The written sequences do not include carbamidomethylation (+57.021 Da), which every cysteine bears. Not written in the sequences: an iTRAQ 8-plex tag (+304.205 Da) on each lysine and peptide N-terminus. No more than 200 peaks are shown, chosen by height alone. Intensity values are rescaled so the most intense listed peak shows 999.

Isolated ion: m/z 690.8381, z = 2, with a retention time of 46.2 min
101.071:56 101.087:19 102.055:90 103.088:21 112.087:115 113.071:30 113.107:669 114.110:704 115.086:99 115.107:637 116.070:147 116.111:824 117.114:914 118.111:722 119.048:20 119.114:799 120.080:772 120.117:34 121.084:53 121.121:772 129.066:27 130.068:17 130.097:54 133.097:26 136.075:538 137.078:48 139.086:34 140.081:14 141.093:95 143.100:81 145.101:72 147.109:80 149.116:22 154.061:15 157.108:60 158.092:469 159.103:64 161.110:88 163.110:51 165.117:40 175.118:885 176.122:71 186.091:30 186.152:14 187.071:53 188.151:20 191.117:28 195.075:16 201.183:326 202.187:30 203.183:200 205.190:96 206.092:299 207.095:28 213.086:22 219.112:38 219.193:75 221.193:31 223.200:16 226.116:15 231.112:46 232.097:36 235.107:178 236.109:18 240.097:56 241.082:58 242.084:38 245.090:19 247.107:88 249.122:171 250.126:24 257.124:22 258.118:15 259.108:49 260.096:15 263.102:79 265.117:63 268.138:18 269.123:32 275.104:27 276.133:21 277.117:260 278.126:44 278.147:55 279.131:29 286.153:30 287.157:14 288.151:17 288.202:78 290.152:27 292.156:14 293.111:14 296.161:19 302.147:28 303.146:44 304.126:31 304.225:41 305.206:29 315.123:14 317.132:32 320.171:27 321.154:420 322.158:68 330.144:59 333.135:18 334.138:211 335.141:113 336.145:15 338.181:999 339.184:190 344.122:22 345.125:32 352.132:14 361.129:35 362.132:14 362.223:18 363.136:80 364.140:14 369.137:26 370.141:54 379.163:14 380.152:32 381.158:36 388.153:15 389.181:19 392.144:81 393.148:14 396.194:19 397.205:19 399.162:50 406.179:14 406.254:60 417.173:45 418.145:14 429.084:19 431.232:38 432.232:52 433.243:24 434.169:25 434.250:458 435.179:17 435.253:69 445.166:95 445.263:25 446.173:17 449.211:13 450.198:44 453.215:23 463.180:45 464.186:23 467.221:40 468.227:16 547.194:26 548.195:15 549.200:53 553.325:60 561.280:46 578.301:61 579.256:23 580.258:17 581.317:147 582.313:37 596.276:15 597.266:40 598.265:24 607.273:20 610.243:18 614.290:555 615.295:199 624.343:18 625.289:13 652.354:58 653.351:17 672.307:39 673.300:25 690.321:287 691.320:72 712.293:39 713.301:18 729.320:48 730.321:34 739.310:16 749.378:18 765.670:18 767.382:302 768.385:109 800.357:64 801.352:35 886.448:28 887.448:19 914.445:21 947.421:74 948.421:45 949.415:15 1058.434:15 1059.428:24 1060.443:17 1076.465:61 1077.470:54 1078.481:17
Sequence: EFADFEYR - 99%
Error: -3.5 ppm
Bonds covered: 7 of 7
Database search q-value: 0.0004
Measured neutral mass: 1379.662 Da
Stretches of unproven order: none
Peak labels: 102.06 immonium E, 112.09 immonium R-NH3, 113.11 reporter, 114.11 reporter, 115.11 reporter, 116.11 reporter, 117.11 reporter, 118.11 reporter, 119.11 reporter, 120.12 reporter, 121.12 reporter, 136.08 immonium Y, 137.08 immonium Y isotope, 157.11 y1-H2O, 158.09 y1-NH3, 175.12 y1, 176.12 y1 isotope, 187.07 int. AD, 191.12 int. FA-CO, 219.11 int. FA, 235.11 int. DF-CO, 236.11 int. DF-CO isotope, 249.12 int. FE-CO, 250.13 int. FE-CO isotope, 259.11 int. FE-H2O, 263.10 int. DF, 265.12 int. EY-CO, 275.10 int. EY-H2O, 277.12 int. FE, 293.11 int. EY, 320.17 y2-H2O, 321.15 y2-NH3, 322.16 y2-NH3 isotope, 334.14 int. FAD, 338.18 y2, 339.18 y2 isotope, 392.14 int. DFE, 393.15 int. DFE isotope, 406.25 a1, 434.25 b1, 435.25 b1 isotope, 449.21 y3-H2O, 450.20 y3-NH3, 463.18 int. ADFE, 464.19 int. ADFE isotope, 467.22 y3, 468.23 y3 isotope, 553.33 a2, 581.32 b2, 582.31 b2 isotope, 596.28 y4-H2O, 597.27 y4-NH3, 598.27 y4-NH3 isotope, 614.29 y4, 615.30 y4 isotope, 652.35 b3, 653.35 b3 isotope, 712.29 y5-NH3, 713.30 y5-NH3 isotope, 729.32 y5, 730.32 y5 isotope, 749.38 b4-H2O, 767.38 b4, 768.39 b4 isotope, 800.36 y6, 801.35 y6 isotope, 886.45 a5, 887.45 a5 isotope, 914.45 b5, 947.42 y7, 948.42 y7 isotope, 949.42 y7 2nd isotope

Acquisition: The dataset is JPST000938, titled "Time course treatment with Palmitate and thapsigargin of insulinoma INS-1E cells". Species: Rattus rattus. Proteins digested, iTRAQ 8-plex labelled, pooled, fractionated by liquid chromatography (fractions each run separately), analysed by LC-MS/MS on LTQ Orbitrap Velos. Conditions of this sample: material: INS-1E insulinoma cells; strain: INS-1E. Protease used: trypsin. Setup: LTQ Orbitrap Velos, HCD.